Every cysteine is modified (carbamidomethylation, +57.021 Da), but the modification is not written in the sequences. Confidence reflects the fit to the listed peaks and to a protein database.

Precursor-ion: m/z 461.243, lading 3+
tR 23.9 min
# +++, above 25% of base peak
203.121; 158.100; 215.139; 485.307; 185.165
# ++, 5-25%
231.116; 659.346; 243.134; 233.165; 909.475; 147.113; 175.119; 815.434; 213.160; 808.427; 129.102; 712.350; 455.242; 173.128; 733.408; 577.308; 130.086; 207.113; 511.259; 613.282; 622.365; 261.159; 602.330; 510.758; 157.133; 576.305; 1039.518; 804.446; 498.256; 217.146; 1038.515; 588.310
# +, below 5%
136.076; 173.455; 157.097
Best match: MVLETGEHPGALK
ID confidence: 99%
PTMs: none | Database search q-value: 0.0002 | Source protein: Pyrroline-5-carboxylate reductase (proC, P0A9L8) | Taxon: Escherichia coli | Observed mass: 1380.707 Da | Order not fixed by the main ion series: M1-V2, G6-E7, P9-L12
Fragment ions: 129.102 is y1-H2O, 130.086 is y1-NH3, 147.113 is y1, 185.165 is internal-VL-CO, 203.121 is a2, 213.160 is internal-VL, 215.139 is internal-LE-CO, 231.116 is b2, 243.134 is internal-LE, 455.242 is y9^2, 485.307 is y5, 510.758 is y10-H2O^2, 511.259 is y10-H2O^2+i, 576.305 is y11^2, 622.365 is y6, 808.427 is y8, 909.475 is y9, 1038.515 is y10, 1039.518 is y10+i

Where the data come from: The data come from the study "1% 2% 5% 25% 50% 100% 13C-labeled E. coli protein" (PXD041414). Material from Escherichia coli was analysed. Recorded for this sample: material: cells; medium: M9 minimal medium with glucose; extract: TCA-acetone protein extract, FASP tryptic digest; treatment: 13C-glucose labelling; dose: 5% 13C atom abundance. Proteins were proteolysed with trypsin. Instrument: Orbitrap Fusion; fragmentation: HCD.